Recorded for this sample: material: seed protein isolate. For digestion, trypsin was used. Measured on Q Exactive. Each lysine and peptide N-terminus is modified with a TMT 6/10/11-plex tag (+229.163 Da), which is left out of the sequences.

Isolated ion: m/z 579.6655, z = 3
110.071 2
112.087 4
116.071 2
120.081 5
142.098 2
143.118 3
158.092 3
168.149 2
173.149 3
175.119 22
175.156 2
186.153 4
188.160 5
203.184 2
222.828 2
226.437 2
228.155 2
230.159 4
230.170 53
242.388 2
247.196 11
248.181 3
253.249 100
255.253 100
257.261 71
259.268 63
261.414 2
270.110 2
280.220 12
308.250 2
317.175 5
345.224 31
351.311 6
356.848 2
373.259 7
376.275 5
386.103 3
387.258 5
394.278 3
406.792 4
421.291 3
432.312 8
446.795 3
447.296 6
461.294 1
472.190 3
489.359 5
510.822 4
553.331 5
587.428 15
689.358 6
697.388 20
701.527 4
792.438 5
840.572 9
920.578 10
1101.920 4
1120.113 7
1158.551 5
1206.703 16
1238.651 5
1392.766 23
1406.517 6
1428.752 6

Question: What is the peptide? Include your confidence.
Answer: KWFQGTADAVR - very high

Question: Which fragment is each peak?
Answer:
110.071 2 n/a
112.087 4 imm. R-NH3
116.071 2 n/a
120.081 5 imm. F
142.098 2 n/a
143.118 3 n/a
158.092 3 y1-NH3
168.149 2 n/a
173.149 3 n/a
175.119 22 y1
175.156 2 n/a
186.153 4 n/a
188.160 5 n/a
203.184 2 n/a
222.828 2 n/a
226.437 2 n/a
228.155 2 n/a
230.159 4 n/a
230.170 53 cleaved tag
242.388 2 n/a
247.196 11 n/a
248.181 3 n/a
253.249 100 n/a
255.253 100 n/a
257.261 71 n/a
259.268 63 n/a
261.414 2 n/a
270.110 2 n/a
280.220 12 n/a
308.250 2 n/a
317.175 5 n/a
345.224 31 y3
351.311 6 n/a
356.848 2 n/a
373.259 7 n/a
376.275 5 n/a
386.103 3 n/a
387.258 5 b2^2
394.278 3 n/a
406.792 4 n/a
421.291 3 n/a
432.312 8 n/a
446.795 3 n/a
447.296 6 n/a
461.294 1 n/a
472.190 3 n/a
489.359 5 n/a
510.822 4 n/a
553.331 5 b5^2
587.428 15 b1
689.358 6 y7
697.388 20 n/a
701.527 4 n/a
792.438 5 n/a
840.572 9 n/a
920.578 10 b3
1101.920 4 n/a
1120.113 7 n/a
1158.551 5 n/a
1206.703 16 b6
1238.651 5 n/a
1392.766 23 b8
1406.517 6 n/a
1428.752 6 n/a

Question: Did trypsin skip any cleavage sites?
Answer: The chain stayed uncut after K1, which makes 1.